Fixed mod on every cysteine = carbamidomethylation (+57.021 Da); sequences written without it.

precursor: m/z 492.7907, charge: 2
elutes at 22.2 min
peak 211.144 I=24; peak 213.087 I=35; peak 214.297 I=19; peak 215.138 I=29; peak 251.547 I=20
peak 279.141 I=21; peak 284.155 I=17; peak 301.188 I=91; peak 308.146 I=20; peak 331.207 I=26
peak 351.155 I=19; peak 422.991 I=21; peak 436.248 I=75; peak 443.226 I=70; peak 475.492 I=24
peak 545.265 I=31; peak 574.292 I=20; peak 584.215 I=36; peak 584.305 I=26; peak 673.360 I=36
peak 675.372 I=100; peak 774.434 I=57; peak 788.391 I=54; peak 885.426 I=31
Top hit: LPVSSK(+72.02)PGK
Confidence: 85%
Error: +1.7 ppm | Backbone bonds with an ion: 4 of 8 | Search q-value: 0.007 | Source protein: Replication factor C subunit 1 (RFC1, P35251) | Observed mass: 983.567 Da | Residues whose order the peaks leave open: S4-K6, P7-K9
Interpreted peaks: 675.372 y6 | 301.188 y3 | 436.248 y8 2+ | 774.434 y7 | 211.144 b2 | 284.155 y3-NH3

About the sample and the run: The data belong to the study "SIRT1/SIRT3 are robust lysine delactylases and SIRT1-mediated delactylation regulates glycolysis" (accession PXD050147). Organism: Homo sapiens. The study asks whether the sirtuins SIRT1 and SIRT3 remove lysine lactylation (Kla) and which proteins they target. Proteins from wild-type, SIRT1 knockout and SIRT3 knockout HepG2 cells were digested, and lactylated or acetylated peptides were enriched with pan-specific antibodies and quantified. Conditions of this sample: strain: HepG2; material: cells; health: hepatoblastoma; genotype: wild type; extract: lysine lactylation peptide enrichment (pan anti-Kla). The protease used was trypsin. Spectra from Q Exactive HF, fragmentation method HCD.